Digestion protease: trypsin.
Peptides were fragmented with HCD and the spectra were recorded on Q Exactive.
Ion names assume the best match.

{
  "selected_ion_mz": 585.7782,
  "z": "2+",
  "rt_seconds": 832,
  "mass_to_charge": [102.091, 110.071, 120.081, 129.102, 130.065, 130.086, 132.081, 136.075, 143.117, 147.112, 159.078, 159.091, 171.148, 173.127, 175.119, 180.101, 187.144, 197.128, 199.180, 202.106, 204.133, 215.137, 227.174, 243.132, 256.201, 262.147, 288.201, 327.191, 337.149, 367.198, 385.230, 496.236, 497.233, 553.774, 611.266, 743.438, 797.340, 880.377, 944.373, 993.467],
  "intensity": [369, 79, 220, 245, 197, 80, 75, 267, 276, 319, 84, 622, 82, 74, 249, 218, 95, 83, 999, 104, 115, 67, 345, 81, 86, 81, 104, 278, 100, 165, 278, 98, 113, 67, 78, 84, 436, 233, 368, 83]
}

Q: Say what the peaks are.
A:
147.112 y1 +K
204.133 y2 +G
367.198 y3 +Y
496.236 y4 +E
611.266 y5 +D
797.340 y6 +W
944.373 y7 +M[+15.9949]
227.174 b2 +IL
129.102 y1-H2O
130.086 y1-NH3
880.377 y7-CH4SO
993.467 y8-CH4SO
199.180 a2
553.774 precursor-CH4SO^2
136.075 imm(Y)
159.091 imm(W)

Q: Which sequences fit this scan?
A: ILM[+15.9949]WDEYGK
Probability correct: 99%

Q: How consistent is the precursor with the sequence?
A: With a calculated m/z of 585.7786, the error comes to -0.7 ppm.